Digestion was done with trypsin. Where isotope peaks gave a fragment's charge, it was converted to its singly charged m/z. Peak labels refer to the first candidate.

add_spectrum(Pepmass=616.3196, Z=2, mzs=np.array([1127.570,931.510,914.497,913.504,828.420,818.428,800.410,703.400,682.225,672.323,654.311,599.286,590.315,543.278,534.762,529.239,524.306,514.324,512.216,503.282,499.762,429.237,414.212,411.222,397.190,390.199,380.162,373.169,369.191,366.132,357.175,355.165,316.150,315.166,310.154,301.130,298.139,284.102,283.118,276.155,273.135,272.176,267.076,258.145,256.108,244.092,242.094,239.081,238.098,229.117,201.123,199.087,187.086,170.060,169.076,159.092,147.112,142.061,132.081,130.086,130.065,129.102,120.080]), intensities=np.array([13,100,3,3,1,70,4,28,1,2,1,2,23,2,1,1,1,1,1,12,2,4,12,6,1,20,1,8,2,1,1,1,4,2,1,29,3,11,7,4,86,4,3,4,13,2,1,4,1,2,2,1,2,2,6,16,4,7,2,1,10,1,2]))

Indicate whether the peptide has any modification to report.
Nope.

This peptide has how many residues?
Residues: 10.

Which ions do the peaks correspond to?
{"931.510": "y8", "273.135": "a2", "818.428": "y7", "301.130": "b2", "703.400": "y6", "590.315": "y5", "390.199": "y3", "159.092": "W immonium", "414.212": "b3", "503.282": "y4", "284.102": "b2-NH3", "373.169": "y3-NH3", "283.118": "b2-H2O", "276.155": "y2", "429.237": "int LDLS", "258.145": "y2-H2O", "316.150": "int DLS", "800.410": "y7-H2O", "147.112": "y1", "298.139": "int DLS-H2O", "913.504": "y8-H2O", "315.166": "int SLN", "229.117": "int LD", "244.092": "int NE", "201.123": "int LS", "129.102": "y1-H2O", "397.190": "b3-NH3", "512.216": "b4-NH3", "529.239": "b4", "130.086": "y1-NH3", "357.175": "int LNE"}

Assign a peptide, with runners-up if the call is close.
1. NWLDLSLNEK - 0.99